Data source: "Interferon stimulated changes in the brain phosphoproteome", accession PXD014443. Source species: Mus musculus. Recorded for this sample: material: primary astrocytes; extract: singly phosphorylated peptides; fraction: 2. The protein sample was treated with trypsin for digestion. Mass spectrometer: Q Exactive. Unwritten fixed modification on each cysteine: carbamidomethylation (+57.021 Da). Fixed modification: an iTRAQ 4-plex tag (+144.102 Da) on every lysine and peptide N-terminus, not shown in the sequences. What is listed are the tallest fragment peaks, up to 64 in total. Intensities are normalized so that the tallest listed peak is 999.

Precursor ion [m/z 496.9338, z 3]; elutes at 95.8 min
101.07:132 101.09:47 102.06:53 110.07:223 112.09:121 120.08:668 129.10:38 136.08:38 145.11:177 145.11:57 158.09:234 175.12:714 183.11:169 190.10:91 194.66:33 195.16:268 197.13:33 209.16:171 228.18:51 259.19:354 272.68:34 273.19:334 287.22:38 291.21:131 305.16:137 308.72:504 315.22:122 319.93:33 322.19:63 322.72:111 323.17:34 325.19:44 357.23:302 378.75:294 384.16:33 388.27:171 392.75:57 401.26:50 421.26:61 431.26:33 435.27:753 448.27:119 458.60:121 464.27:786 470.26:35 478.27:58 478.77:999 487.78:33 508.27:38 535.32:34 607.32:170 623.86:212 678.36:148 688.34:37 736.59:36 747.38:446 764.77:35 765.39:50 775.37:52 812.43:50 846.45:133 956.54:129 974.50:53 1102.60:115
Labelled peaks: y1 = 175.12, y2 = 322.19, y3 = 435.27, y5 = 607.32, y6 = 678.36, b1++ = 209.16, b2++ = 273.19, b3++ = 322.72, y1-NH3 = 158.09, y2-NH3 = 305.16, y7-H3PO4 = 747.38, y8-H3PO4 = 846.45, y9-H3PO4 = 974.50, b4-H3PO4++ = 357.23, b5-H3PO4++ = 392.75, b6-H3PO4++ = 421.26, b7-H3PO4 = 956.54, b7-H3PO4++ = 478.77, b8-H3PO4++ = 535.32, parent-H3PO4+++ = 464.27, imm Q = 101.07, imm R-NH3 = 112.09, imm F = 120.08, whole tag = 145.11
Possible identities:
#1 KQVS[+79.9663]AGDLFR (99%)
Mods: phosphorylation on S4 | Calculated mass: 1487.7741 Da | Precursor mass error: +3.7 ppm | Bonds covered: 8 of 9 | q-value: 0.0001 | Protein: Epiplakin (Eppk1, Q8R0W0) | Protein positions: 1534-1543 | Organism: Mus musculus | Residues whose order the peaks leave open: G6-D7